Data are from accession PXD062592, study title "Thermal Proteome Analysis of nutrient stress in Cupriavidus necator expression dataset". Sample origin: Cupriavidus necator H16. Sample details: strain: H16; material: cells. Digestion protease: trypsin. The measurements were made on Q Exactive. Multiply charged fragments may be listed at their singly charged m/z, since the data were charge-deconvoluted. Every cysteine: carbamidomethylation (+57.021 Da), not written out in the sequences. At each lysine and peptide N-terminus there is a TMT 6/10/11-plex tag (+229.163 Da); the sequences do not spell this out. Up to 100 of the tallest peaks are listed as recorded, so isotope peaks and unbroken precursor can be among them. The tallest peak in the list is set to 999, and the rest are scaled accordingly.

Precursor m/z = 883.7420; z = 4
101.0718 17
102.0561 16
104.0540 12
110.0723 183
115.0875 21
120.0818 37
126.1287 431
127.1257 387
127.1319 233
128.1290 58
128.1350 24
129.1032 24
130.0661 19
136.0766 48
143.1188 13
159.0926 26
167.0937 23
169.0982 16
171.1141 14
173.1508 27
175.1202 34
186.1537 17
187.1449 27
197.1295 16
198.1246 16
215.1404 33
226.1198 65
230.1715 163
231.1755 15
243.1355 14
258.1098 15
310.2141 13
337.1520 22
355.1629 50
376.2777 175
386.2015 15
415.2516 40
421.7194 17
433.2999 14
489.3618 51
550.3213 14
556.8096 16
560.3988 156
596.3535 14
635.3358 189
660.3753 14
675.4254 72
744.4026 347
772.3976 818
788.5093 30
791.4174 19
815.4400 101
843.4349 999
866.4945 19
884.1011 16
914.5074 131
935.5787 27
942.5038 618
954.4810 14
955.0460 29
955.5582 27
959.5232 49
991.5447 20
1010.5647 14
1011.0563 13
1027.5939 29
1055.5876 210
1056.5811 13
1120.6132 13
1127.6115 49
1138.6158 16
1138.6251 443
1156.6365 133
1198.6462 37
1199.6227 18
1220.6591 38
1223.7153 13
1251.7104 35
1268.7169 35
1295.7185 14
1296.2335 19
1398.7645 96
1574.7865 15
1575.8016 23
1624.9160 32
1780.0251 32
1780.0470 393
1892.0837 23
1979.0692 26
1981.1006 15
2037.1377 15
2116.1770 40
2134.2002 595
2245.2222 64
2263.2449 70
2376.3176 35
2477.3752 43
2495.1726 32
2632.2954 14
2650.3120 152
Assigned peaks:
376.2777: y1
489.3618: y2
560.3988: y3
675.4254: y4
788.5093: y5
935.5787: y6
1268.7169: y9
1780.0470: y12
955.0460: y13++
2037.1377: y14
2134.2002: y15
2263.2449: y16
2376.3176: y17
2477.3752: y18
415.2516: b2
635.3358: b4
772.3976: b5
843.4349: b6
942.5038: b7
1055.5876: b8
1156.6365: b9
1398.7645: b11
1010.5647: y14-NH3++
2116.1770: y15-H2O
2245.2222: y16-H2O
1138.6251: b9-H2O
1251.7104: b10-H2O
550.3213: a3
744.4026: a5
815.4400: a6
914.5074: a7
1027.5939: a8
143.1188: internal AV-CO
171.1141: internal AV
187.1449: internal IT-CO
197.1295: internal IT-H2O
198.1246: internal PQ-CO
215.1404: internal IT
226.1198: internal PQ
243.1355: internal LE
258.1098: internal QE
337.1520: internal EPQ-H2O
355.1629: internal EPQ
866.4945: internal PQEPGK
101.0718: imm Q
102.0561: imm E
110.0723: imm H
120.0818: imm F
136.0766: imm Y
230.1715: tag ion
126.1287: reporter ion
127.1257: reporter ion
127.1319: reporter ion
128.1290: reporter ion
128.1350: reporter ion
231.1755: tag ion iso1
Ranked matches:
* GQYGHAVITLEPQEPGKGFEFIDAIK - very high
Modifications: only the fixed ones | Calculated mass: 3530.9382 Da | Intensity explained: 88% | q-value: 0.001 | Taxon: Cupriavidus necator | Measured neutral mass: 3530.939 Da | Order taken from the database: G1-Q2, Y3-G4, P15-K17, G18-E20